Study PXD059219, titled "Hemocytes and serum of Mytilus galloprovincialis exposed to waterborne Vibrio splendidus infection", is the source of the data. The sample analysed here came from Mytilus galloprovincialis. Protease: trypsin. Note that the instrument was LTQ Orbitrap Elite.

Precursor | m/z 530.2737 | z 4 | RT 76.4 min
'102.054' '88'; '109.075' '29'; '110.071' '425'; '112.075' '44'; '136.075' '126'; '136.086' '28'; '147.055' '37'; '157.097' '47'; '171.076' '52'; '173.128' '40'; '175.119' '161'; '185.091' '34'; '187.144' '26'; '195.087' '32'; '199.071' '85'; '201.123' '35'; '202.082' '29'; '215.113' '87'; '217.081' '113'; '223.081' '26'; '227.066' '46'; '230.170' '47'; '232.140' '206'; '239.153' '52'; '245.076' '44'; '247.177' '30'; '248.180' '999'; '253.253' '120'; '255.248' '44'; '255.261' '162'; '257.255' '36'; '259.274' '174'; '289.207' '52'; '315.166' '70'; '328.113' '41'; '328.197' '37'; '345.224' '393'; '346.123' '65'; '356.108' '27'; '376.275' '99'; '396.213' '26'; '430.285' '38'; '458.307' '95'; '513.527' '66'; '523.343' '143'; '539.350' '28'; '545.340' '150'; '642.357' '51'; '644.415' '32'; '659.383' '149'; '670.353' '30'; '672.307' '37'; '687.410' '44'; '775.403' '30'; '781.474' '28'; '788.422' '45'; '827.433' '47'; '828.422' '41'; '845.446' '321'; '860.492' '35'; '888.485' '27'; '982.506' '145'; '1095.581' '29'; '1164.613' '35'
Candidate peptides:
- [TMT6plex]-M[Oxidation]TDETISLHGENSLIGR (99%)
Mods: a TMT 6/10/11-plex tag on the N-terminus and oxidation on M1 | Theoretical neutral mass: 2117.0626 Da | Mass error: +1.5 ppm | Share of listed intensity explained: 53% | Bonds covered: 10 of 16 | Measured neutral mass: 2117.066 Da | Residues whose order the peaks leave open: M1-S7
Peak labels:
| m/z | ion |
|---|---|
| 102.054 | imm. E |
| 110.071 | imm. H |
| 173.128 | internal IS-CO |
| 175.119 | y1 |
| 195.087 | internal HG |
| 199.071 | internal TD-H2O |
| 201.123 | internal IS |
| 202.082 | internal NS |
| 215.113 | y2-NH3 |
| 217.081 | internal TD |
| 227.066 | internal DE-H2O |
| 230.170 | whole tag |
| 232.140 | y2 |
| 245.076 | internal DE |
| 315.166 | internal NSL |
| 328.113 | internal TDE-H2O |
| 328.197 | y3-NH3 |
| 345.224 | y3 |
| 346.123 | internal TDE |
| 458.307 | y4 |
| 545.340 | y5 |
| 642.357 | y6-NH3 |
| 659.383 | y6 |
| 788.422 | y7 |
| 827.433 | y8-H2O |
| 828.422 | y8-NH3 |
| 845.446 | y8 |
| 982.506 | y9 |
| 1095.581 | y10 |
| 1164.613 | y11-H2O |